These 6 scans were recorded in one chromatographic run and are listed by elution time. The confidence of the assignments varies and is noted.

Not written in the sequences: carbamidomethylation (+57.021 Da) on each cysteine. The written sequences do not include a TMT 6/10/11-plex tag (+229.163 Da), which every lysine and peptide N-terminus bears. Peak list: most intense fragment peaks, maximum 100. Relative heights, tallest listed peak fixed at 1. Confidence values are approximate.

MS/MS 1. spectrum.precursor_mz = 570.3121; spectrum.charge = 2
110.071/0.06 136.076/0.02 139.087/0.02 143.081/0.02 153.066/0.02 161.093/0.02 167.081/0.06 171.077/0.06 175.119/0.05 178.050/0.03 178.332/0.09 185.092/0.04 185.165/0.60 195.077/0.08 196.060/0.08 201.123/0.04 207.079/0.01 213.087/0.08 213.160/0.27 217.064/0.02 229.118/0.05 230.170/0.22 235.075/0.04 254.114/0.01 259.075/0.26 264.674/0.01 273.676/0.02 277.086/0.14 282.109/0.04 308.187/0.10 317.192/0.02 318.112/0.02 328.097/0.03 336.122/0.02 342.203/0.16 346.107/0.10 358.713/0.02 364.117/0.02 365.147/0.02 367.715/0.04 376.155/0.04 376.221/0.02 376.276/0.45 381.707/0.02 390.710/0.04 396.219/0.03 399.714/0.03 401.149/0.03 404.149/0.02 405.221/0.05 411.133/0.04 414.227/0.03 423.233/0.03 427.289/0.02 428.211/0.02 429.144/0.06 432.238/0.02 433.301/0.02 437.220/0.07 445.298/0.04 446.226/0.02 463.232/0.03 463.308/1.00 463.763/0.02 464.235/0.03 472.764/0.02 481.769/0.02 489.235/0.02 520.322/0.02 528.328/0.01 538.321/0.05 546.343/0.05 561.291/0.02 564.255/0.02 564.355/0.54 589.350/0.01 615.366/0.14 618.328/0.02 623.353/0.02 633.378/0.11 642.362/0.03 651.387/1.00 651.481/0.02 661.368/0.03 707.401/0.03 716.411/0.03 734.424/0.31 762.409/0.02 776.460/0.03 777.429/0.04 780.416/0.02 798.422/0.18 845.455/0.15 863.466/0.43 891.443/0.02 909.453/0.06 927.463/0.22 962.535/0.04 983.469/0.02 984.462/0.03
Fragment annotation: nothing assigned
First choice: no peptide assigned

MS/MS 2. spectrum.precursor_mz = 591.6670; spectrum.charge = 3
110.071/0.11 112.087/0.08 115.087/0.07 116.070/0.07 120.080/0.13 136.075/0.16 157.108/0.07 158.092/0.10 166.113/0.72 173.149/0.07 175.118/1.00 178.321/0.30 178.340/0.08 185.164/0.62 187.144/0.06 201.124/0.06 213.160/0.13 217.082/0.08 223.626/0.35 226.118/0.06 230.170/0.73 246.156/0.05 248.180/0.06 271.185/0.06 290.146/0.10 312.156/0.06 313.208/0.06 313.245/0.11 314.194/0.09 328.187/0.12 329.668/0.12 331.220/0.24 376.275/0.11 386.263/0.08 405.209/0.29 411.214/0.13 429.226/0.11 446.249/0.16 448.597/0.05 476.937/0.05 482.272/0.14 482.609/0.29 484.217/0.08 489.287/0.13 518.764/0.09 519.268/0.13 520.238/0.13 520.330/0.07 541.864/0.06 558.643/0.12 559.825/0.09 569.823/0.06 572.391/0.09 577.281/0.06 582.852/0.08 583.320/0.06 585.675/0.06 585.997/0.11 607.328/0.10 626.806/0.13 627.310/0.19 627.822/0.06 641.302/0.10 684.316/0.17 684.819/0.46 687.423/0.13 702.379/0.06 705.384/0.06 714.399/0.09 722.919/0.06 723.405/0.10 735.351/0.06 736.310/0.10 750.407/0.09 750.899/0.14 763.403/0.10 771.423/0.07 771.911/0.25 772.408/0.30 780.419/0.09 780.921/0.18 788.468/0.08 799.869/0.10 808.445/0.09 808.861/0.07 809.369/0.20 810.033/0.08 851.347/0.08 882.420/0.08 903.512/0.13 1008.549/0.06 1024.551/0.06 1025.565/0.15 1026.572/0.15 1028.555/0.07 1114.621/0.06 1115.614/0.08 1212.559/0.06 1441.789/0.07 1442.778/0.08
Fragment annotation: nothing assigned
First choice: not identified

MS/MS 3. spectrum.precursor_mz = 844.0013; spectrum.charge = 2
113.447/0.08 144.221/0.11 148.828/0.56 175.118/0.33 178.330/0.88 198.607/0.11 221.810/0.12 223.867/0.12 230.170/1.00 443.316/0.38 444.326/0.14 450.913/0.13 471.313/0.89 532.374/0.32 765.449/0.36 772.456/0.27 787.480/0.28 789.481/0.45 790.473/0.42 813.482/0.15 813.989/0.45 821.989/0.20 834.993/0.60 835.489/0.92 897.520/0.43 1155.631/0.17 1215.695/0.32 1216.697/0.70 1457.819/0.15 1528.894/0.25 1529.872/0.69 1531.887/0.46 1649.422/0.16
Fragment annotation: nothing assigned
First choice: unidentified

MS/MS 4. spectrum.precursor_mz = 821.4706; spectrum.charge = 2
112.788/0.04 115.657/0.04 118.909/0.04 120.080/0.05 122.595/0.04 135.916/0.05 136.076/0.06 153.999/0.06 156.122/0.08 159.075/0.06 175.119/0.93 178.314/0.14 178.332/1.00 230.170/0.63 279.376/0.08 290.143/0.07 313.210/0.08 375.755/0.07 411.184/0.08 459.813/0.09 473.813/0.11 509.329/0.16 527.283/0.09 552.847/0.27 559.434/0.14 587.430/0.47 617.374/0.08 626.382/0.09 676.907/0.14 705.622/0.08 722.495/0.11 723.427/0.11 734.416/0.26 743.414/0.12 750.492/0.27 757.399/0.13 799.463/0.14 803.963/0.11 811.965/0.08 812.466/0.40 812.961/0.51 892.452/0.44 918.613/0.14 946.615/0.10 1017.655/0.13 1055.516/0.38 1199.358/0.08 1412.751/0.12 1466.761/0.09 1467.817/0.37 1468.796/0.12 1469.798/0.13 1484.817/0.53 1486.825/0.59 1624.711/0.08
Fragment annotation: nothing assigned
First choice: no confident match

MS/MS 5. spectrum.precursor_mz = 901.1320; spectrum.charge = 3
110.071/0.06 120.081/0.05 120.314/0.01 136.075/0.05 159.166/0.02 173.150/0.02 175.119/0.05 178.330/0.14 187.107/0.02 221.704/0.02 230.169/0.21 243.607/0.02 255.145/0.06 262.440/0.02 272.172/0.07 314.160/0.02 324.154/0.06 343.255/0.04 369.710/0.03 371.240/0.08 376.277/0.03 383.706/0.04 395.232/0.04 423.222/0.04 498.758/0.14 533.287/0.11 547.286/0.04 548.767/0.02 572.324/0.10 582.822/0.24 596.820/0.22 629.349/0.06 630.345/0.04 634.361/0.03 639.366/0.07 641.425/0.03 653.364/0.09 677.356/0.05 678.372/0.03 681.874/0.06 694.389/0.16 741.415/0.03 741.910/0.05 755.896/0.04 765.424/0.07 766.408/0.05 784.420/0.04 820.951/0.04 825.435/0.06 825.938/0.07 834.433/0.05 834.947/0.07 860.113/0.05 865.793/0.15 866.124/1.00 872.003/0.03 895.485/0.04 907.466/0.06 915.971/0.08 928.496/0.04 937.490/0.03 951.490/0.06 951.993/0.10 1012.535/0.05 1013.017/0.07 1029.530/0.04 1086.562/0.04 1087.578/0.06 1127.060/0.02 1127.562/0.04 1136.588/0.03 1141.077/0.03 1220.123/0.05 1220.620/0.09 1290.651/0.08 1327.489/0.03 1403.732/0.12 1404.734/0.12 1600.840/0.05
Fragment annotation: nothing assigned
First choice: unidentified

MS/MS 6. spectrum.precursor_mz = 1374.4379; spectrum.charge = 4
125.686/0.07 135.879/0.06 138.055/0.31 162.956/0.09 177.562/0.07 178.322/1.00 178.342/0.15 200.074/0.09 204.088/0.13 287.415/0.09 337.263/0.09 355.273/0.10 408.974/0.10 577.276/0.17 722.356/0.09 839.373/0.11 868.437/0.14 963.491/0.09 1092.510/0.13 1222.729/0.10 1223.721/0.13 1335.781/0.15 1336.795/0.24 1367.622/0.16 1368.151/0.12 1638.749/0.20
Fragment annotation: nothing assigned
First choice: none found

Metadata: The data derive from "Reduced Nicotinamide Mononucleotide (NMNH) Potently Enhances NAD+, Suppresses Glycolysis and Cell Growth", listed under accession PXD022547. This sample is of Homo sapiens origin. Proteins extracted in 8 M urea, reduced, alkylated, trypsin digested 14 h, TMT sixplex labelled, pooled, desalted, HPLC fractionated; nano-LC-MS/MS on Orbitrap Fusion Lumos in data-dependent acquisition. Recorded for this sample: material: cultured cells. Protease for the digest: trypsin. Fragmentation: HCD; instrument: Orbitrap Fusion Lumos.